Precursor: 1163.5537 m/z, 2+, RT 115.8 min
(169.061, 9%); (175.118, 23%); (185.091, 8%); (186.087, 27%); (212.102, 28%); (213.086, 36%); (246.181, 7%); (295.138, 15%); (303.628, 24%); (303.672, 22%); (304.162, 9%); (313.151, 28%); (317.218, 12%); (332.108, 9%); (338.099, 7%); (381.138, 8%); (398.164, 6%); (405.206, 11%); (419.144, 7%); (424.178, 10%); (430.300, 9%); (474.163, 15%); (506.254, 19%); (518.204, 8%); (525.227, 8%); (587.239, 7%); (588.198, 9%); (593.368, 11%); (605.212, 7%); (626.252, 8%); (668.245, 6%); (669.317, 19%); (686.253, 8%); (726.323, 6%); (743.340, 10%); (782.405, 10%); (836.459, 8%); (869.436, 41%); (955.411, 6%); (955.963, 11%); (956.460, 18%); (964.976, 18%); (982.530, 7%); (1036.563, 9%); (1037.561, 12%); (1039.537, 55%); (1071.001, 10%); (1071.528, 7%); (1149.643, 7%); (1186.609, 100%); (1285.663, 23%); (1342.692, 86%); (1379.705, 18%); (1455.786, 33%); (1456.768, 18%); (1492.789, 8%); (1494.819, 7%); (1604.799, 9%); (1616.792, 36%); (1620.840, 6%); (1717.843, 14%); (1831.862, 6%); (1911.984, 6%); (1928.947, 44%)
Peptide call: none found

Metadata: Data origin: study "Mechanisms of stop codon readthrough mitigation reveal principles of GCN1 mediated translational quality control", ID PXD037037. Organisms in this study: Caenorhabditis elegans and Homo sapiens. Digest: trypsin. Instrument: Q Exactive HF, HCD.